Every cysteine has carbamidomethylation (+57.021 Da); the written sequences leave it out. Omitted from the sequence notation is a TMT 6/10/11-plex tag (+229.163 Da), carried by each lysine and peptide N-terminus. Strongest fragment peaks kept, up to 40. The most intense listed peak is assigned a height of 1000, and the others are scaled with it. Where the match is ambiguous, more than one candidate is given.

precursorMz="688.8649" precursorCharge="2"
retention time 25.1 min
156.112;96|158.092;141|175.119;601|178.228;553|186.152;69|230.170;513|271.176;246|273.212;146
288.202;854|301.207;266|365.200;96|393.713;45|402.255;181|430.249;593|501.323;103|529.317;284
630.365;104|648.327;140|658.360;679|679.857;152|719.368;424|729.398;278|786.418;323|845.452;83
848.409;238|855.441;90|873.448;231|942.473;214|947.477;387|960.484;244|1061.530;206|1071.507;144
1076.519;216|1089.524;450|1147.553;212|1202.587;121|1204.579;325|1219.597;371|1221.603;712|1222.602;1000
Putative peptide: AEVEAGSSELR, probability 0.99
Theoretical neutral mass: 1375.7146 Da
Precursor mass error: +0.5 ppm
Intensity explained: 70%
Bonds covered: 10 of 10
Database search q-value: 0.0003
Observed mass: 1375.715 Da
Residues whose order the peaks leave open: none
Annotated peaks:
175.119 → y1 +R
288.202 → y2 +L
648.327 → y6
719.368 → y7 +A
848.409 → y8 +E
947.477 → y9 +V
1076.519 → y10 +E
301.207 → b1 +A
430.249 → b2 +E
529.317 → b3 +V
658.360 → b4 +E
729.398 → b5 +A
786.418 → b6 +G
873.448 → b7 +S
960.484 → b8 +S
1089.524 → b9 +E
158.092 → y1-17
271.176 → y2-17
855.441 → b7-18
942.473 → b8-18
1071.507 → b9-18
273.212 → a1
402.255 → a2
501.323 → a3
630.365 → a4
845.452 → a7
1061.530 → a9
679.857 → parent-18^2+
230.170 → whole tag

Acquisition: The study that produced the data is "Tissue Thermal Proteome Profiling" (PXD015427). Taxon: Rattus norvegicus. The peptides result from digestion with trypsin. MS/MS on Q Exactive, fragmentation by HCD.